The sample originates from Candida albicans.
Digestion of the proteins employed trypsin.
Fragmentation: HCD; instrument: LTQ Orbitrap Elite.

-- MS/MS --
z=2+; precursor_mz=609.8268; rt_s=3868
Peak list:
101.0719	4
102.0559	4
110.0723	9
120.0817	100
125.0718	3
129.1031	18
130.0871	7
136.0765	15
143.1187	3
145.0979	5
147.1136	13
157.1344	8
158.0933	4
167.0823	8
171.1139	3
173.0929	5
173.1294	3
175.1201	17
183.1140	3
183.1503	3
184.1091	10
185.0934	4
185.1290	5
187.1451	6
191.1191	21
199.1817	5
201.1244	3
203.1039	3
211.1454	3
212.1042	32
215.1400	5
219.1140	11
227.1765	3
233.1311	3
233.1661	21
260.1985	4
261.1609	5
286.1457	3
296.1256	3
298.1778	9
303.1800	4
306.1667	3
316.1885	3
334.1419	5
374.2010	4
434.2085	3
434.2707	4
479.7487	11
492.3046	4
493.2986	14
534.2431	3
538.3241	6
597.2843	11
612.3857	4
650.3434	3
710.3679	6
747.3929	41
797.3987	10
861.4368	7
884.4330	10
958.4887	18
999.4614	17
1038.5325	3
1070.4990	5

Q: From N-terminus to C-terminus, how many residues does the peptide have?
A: 11 residues in total.

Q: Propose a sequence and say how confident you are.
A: LFPNPSESSLK 0.99

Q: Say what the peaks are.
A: [(120.0817, "F immonium"), (747.3929, "y7"), (233.1661, "a2"), (958.4887, "y9"), (129.1031, "y1-H2O"), (147.1136, "y1"), (479.7487, "y9^2+"), (861.4368, "y8"), (130.0871, "y1-NH3"), (261.1609, "b2"), (260.1985, "y2"), (102.0559, "E immonium"), (374.2010, "y7^2+"), (650.3434, "y6")]

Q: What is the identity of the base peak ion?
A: The signal at m/z 120.0817 is annotated F immonium: the immonium ion of phenylalanine.

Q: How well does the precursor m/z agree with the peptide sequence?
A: +8.1 ppm, based on a calculated m/z of 609.8219.

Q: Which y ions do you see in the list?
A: y1, y2, y6, y7, y8 and y9.